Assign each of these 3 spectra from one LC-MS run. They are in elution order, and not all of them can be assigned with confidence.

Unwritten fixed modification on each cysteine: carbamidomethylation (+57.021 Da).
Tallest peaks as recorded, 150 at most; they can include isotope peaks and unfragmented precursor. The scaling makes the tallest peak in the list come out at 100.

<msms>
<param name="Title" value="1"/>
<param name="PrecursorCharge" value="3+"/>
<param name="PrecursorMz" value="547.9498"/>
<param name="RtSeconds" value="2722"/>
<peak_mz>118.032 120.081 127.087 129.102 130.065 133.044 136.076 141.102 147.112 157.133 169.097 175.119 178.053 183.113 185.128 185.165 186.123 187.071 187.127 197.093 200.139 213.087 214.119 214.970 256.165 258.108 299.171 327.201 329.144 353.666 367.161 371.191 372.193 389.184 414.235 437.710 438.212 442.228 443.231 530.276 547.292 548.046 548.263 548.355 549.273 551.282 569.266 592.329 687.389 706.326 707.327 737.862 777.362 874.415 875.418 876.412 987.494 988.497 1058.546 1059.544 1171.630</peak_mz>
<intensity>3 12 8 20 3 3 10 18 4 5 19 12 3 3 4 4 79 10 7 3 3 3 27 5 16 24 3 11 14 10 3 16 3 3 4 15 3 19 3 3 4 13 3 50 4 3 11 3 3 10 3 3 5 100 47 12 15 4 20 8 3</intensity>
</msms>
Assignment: NVDAALALPAHSYSGR (prob. 99%)
Modifications: none
Formula: C71H112N22O23
Protein's organism: Homo sapiens
Labelled peaks: immonium Y at 136.076; internal PA-CO at 141.102; internal AL-CO at 157.133; internal PA at 169.097; y1 at 175.119; internal AL at 185.128; a2 at 186.123; internal DA at 187.071; a2 isotope at 187.127; b2-NH3 at 197.093; b2 at 214.119; internal AAL at 256.165; internal DAA at 258.108; internal AALA at 327.201; b3 at 329.144; y6(2+) at 353.666; internal DAAL at 371.191; internal DAAL isotope at 372.193; y7(2+) at 389.184; y8(2+) at 437.710; y8(2+) isotope at 438.212; y5 at 569.266; y6 at 706.326; y6 isotope at 707.327; y7 at 777.362; y8 at 874.415; y8 isotope at 875.418; y9 at 987.494; y9 isotope at 988.497; y10 at 1058.546; y10 isotope at 1059.544; y11 at 1171.630

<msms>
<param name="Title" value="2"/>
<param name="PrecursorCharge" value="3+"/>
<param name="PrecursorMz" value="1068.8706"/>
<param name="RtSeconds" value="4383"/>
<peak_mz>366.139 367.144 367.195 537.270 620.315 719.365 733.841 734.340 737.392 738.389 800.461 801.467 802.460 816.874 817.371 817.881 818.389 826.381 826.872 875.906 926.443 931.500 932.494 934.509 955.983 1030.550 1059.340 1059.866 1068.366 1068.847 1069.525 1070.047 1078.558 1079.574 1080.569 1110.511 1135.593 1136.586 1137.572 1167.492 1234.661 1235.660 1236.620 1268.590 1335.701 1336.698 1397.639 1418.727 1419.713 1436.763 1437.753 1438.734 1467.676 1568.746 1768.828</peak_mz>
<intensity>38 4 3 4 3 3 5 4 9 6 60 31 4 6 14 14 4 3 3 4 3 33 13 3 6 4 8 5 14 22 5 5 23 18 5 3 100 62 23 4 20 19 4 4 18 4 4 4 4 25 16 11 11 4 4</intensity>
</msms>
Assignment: HQGTITVN(deam)EEGTQATTVTTVGFMPLSTQVR (prob. 80%)
Labelled peaks: b5 at 537.270; b6-H2O at 620.315; b7 at 737.392; b7 isotope at 738.389; y7 at 800.461; y7 isotope at 801.467; b16-H2O(2+) at 826.381; b16-NH3(2+) at 826.872; b17-H2O(2+) at 875.906; b18-H2O(2+) at 926.443; y8 at 931.500; y9 at 1078.558; b10 at 1110.511; y10 at 1135.593; y11 at 1234.661; y11 isotope at 1235.660; b12 at 1268.590; y12 at 1335.701; y12 isotope at 1336.698; y13-H2O at 1418.727; y13-NH3 at 1419.713; y13 at 1436.763; b14 at 1467.676; b15 at 1568.746; b17 at 1768.828

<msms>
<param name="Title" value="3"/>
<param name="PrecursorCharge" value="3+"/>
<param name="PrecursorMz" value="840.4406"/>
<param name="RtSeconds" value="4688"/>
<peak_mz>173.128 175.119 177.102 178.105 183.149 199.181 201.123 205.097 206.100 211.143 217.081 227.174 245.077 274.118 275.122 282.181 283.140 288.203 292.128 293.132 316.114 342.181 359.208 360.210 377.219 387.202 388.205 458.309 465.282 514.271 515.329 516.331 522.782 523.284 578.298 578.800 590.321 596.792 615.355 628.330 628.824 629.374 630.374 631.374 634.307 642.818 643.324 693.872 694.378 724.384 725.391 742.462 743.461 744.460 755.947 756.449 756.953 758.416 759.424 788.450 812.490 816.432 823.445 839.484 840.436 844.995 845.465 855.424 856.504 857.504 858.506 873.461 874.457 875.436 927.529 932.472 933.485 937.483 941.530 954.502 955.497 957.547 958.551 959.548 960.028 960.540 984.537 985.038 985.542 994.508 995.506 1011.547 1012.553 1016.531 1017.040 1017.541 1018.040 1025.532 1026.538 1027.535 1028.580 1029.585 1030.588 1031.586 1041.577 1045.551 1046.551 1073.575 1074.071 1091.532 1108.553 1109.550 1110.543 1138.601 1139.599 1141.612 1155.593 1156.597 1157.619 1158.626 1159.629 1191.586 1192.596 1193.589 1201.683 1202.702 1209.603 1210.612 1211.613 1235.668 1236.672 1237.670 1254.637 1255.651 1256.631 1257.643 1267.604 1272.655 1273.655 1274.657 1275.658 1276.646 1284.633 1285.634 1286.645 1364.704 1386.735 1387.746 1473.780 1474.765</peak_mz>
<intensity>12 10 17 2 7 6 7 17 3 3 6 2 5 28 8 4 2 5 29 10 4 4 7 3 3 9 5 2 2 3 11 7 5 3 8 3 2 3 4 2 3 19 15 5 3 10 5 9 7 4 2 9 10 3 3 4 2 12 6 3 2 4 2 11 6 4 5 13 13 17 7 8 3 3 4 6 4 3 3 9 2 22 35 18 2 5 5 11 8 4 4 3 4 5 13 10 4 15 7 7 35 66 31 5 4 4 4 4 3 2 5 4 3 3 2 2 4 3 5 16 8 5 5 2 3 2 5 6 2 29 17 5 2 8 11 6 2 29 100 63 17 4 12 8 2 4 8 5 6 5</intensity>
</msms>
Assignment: PPAVHLSNGPGQEPIAVMTFDLTK (prob. 90%)
Modifications: none
Formula: C113H179N29O34S
Protein's organism: Homo sapiens
Labelled peaks: b2-H2O at 177.102; b2-H2O isotope at 178.105; b11(2+) at 514.271; b12(2+) at 578.298; b12(2+) isotope at 578.800; b6 at 615.355; b13-NH3(2+) at 634.307; b13(2+) at 642.818; b13(2+) isotope at 643.324; y6 at 724.384; y6 isotope at 725.391; b8 at 816.432; parent(3+) at 840.436; a9 at 845.465; y7 at 855.424; b9 at 873.461; b9 isotope at 874.457; y8-NH3 at 937.483; y8 at 954.502; y8 isotope at 955.497; y9 at 1025.532; y9 isotope at 1026.538; b11 at 1027.535; y10 at 1138.601; y10 isotope at 1139.599; b12 at 1155.593; b12 isotope at 1156.597; y11 at 1235.668; y11 isotope at 1236.672; y11 2nd isotope at 1237.670; a13 at 1256.631; a13 isotope at 1257.643; b13-NH3 at 1267.604; b13 at 1284.633; b13 isotope at 1285.634; b13 2nd isotope at 1286.645; y12 at 1364.704; y13-H2O at 1474.765

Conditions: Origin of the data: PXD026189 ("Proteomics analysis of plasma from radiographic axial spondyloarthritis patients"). Origin (species): Homo sapiens. Plasma proteomics of biologic-naive axial spondyloarthritis patients before and during treatment with the TNF inhibitor adalimumab, sampled at baseline, day 3-5, week 2 and week 14. Patients were classified as responders or non-responders by ASAS20 at week 14 to find markers of treatment effect and response. The sample: material: depleted plasma; treatment: adalimumab; clinical group: axial spondyloarthritis, responder. Cleavage enzyme: trypsin. MS used: Q Exactive HF.